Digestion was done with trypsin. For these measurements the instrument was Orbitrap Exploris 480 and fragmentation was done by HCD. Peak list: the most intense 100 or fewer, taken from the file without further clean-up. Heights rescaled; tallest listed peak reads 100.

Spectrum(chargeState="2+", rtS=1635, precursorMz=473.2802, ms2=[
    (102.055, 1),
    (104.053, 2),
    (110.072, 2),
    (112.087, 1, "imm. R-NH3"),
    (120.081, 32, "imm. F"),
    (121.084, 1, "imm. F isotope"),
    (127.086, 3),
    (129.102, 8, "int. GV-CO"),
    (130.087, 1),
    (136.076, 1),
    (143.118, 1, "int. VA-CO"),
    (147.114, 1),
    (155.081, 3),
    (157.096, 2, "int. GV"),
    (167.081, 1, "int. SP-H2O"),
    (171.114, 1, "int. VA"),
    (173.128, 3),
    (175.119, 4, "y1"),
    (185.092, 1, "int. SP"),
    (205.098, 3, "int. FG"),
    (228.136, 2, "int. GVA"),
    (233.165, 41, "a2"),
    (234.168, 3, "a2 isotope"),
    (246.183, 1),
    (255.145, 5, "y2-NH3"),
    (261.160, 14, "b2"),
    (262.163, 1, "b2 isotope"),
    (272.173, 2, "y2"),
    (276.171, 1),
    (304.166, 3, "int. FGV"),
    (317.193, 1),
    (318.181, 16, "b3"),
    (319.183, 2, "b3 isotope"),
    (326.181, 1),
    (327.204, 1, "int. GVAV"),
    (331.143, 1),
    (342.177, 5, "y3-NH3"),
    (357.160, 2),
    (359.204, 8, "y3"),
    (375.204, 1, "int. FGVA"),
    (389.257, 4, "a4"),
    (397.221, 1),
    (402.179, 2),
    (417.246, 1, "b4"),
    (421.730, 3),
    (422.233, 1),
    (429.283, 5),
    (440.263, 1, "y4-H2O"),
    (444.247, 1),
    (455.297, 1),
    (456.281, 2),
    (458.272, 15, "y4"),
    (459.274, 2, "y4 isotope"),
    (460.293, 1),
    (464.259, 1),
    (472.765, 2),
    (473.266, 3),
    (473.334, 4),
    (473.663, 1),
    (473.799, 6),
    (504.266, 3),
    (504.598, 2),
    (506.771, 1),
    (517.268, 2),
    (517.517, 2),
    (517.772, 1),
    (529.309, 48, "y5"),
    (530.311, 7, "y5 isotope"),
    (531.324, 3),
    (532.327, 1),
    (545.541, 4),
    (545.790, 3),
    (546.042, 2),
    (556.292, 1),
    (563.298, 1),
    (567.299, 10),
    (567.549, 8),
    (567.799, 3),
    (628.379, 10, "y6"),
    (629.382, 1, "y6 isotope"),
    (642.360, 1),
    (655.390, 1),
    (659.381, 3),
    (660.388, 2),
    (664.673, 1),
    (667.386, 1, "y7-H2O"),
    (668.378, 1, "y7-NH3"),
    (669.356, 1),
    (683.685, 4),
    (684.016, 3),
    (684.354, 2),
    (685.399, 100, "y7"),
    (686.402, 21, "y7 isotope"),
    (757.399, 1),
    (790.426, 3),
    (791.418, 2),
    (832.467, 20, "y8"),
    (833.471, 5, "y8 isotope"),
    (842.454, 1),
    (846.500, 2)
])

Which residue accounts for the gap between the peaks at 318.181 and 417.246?
Delta = 99.065; match: valine (V) (residue mass 99.068).

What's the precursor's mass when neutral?
It comes to 944.546 Da, via (m/z − 1.00728) × 2.

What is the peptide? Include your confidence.
LFGVAVSPR
Conf.: very high

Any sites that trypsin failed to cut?
Zero.

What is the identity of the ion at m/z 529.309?
What appears at m/z 529.309 is y5, namely the last 5 residues (AVSPR), charge 1+.